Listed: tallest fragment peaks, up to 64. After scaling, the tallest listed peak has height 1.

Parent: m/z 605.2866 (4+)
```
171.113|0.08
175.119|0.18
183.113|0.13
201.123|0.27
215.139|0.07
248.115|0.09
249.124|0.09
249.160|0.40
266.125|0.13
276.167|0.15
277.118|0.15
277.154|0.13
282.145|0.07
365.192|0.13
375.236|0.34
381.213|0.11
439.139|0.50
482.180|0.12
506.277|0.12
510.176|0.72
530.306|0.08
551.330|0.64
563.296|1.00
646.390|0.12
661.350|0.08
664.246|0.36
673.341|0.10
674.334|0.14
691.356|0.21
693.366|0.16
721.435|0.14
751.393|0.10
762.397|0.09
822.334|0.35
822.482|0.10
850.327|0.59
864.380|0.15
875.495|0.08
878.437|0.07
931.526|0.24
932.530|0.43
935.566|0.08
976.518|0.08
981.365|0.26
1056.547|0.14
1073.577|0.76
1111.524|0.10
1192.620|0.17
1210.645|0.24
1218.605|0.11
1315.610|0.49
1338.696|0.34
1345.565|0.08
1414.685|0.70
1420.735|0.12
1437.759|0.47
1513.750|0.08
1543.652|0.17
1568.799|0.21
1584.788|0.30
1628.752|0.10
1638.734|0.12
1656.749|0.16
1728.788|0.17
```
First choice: C[Pyro-carbamidomethyl]GTHAPGWMVGAHPTLAQGMVTR
ID confidence: more likely than not
Labelled peaks: 175.119: y1 +R; 276.167: y2 +T; 375.236: y3 +V; 506.277: y4 +M; 563.296: y5 +G; 691.356: y6 +Q; 762.397: y7 +A; 976.518: y9 +TL; 1073.577: y10 +P; 1210.645: y11 +H; 1338.696: y13 +GA; 1437.759: y14 +V; 1568.799: y15 +M; 439.139: b4; 510.176: b5 +A; 664.246: b7 +PG; 850.327: b8 +W; 981.365: b9 +M; 1345.565: b13; 1543.652: b15 +PT; 1656.749: b16 +L; 864.380: b17++ +A; 673.341: y6-H2O; 674.334: y6-NH3; 1056.547: y10-NH3; 1192.620: y11-H2O; 661.350: y13-NH3++; 1420.735: y14-NH3; 482.180: b9-H2O++; 1638.734: b16-H2O; 822.334: a8; 1628.752: a16; 183.113: internal VT-H2O; 201.123: internal VT; 215.139: internal TL; 266.125: internal GAH; 365.192: internal VGAH

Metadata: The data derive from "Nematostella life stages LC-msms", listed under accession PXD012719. The sample was sourced from Nematostella vectensis. Cleavage enzyme: trypsin. Run on Q Exactive. Multiply charged fragments may be listed at their singly charged m/z, since the data were charge-deconvoluted.